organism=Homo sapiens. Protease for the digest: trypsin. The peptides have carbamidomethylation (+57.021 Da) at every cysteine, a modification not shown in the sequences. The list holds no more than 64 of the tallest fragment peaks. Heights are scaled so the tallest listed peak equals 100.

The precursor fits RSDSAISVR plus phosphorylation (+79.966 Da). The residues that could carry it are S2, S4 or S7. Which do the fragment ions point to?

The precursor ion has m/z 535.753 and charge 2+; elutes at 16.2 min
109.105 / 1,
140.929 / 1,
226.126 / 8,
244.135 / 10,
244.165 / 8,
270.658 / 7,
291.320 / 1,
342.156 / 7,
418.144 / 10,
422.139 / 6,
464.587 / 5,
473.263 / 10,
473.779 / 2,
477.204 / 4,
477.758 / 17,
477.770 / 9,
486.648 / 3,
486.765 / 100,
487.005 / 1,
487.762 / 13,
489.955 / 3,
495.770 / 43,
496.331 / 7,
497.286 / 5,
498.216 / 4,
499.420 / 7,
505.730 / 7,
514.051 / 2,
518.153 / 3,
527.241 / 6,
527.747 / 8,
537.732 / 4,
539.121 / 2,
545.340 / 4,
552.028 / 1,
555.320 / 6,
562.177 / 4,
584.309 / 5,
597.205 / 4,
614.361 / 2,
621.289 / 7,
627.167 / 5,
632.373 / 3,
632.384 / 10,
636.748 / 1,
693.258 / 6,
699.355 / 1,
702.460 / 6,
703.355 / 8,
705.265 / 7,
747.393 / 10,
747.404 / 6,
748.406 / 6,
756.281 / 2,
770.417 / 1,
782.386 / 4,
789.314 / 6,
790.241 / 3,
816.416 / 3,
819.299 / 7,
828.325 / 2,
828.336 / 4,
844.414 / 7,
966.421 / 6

Judged by y6 at 632.373 and y7 at 747.404, the fit is to S2 and not to S4. S2 fits y5 at 545.340, b5 at 597.205 and y7 at 747.404; the alternative, S7, fails to. Site assignment: S2 (RS[Phospho]DSAISVR).

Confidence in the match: very high
Peaks accounted for: b2-H3PO4 (226.13), p-H3PO4++ (486.77), p-NH3++ (527.24), p-NH3++ isotope (527.75), y5 (545.34), b5 (597.21), y6-H2O (614.36), y6 (632.37), b6-NH3 (693.26), b7-H3PO4 (699.36), y7 (747.40), y8-H3PO4 (816.42)